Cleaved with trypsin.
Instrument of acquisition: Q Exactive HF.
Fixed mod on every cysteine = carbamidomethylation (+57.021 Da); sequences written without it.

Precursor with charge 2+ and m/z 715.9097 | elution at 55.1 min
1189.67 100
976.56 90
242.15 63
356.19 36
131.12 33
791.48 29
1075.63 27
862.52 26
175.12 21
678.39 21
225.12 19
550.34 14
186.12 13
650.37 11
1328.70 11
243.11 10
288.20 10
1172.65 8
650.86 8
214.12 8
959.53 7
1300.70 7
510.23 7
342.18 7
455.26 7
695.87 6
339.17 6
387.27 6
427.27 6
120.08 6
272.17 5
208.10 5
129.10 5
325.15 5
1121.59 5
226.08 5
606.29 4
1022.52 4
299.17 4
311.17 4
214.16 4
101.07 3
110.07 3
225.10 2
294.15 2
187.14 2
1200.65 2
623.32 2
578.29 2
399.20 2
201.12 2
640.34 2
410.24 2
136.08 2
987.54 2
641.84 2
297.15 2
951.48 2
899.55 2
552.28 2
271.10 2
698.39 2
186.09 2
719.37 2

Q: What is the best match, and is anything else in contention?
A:
  IQNVNALQYVLR [99%]

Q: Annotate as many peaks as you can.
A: 101.07 Q immonium, 136.08 Y immonium, 175.12 y1, 186.09 int. NA, 186.12 int. NV-CO, 214.12 int. NV, 214.16 a2, 225.12 b2-NH3, 242.15 b2, 243.11 int. QN, 288.20 y2, 299.17 int. NAL, 339.17 b3-NH3, 342.18 int. QNV, 356.19 b3, 387.27 y3, 399.20 int. NVNA, 427.27 a4, 455.26 b4, 550.34 y4, 552.28 b5-NH3, 623.32 b6-NH3, 640.34 b6, 678.39 y5, 791.48 y6, 862.52 y7, 959.53 y8-NH3, 976.56 y8, 1075.63 y9, 1172.65 y10-NH3, 1189.67 y10, 1300.70 y11-NH3

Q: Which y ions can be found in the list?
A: y1, y2, y3, y4, y5, y6, y7, y8, y9 and y10.

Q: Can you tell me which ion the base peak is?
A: Ion: y10. m/z: 1189.67. Corresponds to the last 10 residues (NVNALQYVLR), charge 1+.

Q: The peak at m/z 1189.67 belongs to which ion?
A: The peak at m/z 1189.67 is assigned to y10, which represents the last 10 residues (NVNALQYVLR), charge 1+.

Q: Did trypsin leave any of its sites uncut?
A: No, none.